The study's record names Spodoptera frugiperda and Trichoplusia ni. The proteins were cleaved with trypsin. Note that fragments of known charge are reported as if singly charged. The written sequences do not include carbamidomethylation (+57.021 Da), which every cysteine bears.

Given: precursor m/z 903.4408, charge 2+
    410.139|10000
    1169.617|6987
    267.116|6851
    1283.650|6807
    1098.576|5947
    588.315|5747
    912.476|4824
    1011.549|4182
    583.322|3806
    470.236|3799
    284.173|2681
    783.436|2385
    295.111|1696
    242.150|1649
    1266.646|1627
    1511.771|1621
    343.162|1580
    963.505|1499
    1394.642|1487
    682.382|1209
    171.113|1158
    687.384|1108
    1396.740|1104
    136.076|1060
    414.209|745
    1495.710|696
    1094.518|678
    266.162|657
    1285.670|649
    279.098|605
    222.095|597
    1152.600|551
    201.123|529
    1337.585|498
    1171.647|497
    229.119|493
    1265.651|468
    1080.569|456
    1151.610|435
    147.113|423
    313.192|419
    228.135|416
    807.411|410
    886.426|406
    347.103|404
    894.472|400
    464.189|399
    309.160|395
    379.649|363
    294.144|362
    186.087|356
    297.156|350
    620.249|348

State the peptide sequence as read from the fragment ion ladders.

The precursor appears at m/z 903.4408 with charge 2+; its neutral mass is 1804.867 Da.

y-ion ladder, read starting at the C-terminus, from H2O plus a proton (19.018):
y1 147.113: +128.095 = K
y2 284.173: +137.060 = H
y? 470.236: +186.063 = a gap, perhaps W, or A + D, or E + G
y? 583.322: +113.086 = L/I
y? 682.382: +99.060 = V
y? 783.436: +101.054 = T
y? 912.476: +129.040 = E
y? 1011.549: +99.073 = V
y? 1098.576: +87.027 = S
y? 1169.617: +71.041 = A
y? 1283.650: +114.033 = N
y? 1396.740: +113.090 = L/I
y? 1511.771: +115.031 = D
Final y -> MH+: 294.10 = a gap, perhaps F + M(+15.99), or M + Y

The b series is read from the N-terminus and starts from a proton (1.007):
b2 295.111: +294.104 = a gap, perhaps F + M(+15.99), or M + Y
b3 410.139: +115.028 = D

Reading, N- to C-terminus: [294.104 Da]DLNASVETVL[186.063 Da]HK (unresolved stretches are given as masses). I and L are not distinguished.

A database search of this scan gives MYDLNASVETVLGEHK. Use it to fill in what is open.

MY accounts for the 294.104 gap (calc. 294.104).
GE accounts for the 186.063 gap (calc. 186.064).
Peptide mass: 1804.867 Da (calculated).

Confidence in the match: very strong, 99%
Annotated peaks: 136.076 (immonium Y), 147.113 (y_1), 171.113 (LG internal), 186.087 (NA internal), 201.123 (TV internal), 228.135 (LN internal), 229.119 (DL internal), 266.162 (y_2-H2O), 267.116 (a_2), 279.098 (YD internal), 284.173 (y_2), 295.111 (b_2), 343.162 (DLN internal), 410.139 (b_3), 470.236 (y_4), 583.322 (y_5), 620.249 (b_5-NH3), 682.382 (y_6), 783.436 (y_7), 894.472 (y_8-H2O), 912.476 (y_8), 1011.549 (y_9), 1080.569 (y_10-H2O), 1098.576 (y_10), 1151.610 (y_11-H2O), 1152.600 (y_11-NH3), 1169.617 (y_11), 1265.651 (y_12-H2O), 1266.646 (y_12-NH3), 1283.650 (y_12), 1396.740 (y_13), 1511.771 (y_14)